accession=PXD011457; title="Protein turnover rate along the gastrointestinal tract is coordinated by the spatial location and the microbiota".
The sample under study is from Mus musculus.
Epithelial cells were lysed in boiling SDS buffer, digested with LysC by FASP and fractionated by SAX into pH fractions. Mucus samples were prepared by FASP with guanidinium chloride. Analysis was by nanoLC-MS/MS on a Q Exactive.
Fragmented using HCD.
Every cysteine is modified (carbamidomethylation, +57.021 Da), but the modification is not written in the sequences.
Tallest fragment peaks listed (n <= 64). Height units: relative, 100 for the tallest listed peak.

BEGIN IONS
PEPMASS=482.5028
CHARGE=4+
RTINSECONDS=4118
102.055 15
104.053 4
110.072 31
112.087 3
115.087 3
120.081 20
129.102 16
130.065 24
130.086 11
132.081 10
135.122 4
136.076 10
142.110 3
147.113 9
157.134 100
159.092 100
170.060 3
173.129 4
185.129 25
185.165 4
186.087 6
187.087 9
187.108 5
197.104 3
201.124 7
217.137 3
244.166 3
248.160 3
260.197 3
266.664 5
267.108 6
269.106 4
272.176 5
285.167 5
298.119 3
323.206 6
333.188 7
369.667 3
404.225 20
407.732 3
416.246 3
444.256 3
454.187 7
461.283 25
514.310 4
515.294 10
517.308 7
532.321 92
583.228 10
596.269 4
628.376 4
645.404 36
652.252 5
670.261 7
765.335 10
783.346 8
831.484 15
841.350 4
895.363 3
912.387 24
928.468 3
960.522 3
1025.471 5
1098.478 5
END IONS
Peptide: ALANMHESLEWLAGRTK
Confidence: very high
Modifications: none
Elemental formula: C84H135N25O25S
Theoretical neutral mass: 1925.9782 Da
Mass error: +2.0 ppm
Explained intensity: 70%
Cleavages seen: 8 of 16
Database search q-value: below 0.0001
Observed mass: 1925.982 Da
Residues whose order the peaks leave open: A1-L2, A3-L9, G14-R15
Assigned peaks:
immonium E 102.06
immonium M 104.05
immonium H 110.07
immonium R-NH3 112.09
y1-H2O 129.10
y1-NH3 130.09
y1 147.11
a2 157.13
immonium W 159.09
int SL-CO 173.13
b2 185.13
int AN 186.09
int SL 201.12
y2 248.16
y5^2+ 266.66
int HE 267.11
int MH 269.11
int AGR 285.17
y6^2+ 323.21
y7-NH3^2+ 407.73
y7^2+ 416.25
y4-NH3 444.26
int ANMH 454.19
y4 461.28
y5-H2O 514.31
y5-NH3 515.29
y5 532.32
y6-NH3 628.38
y6 645.40
y7 831.48
y8 960.52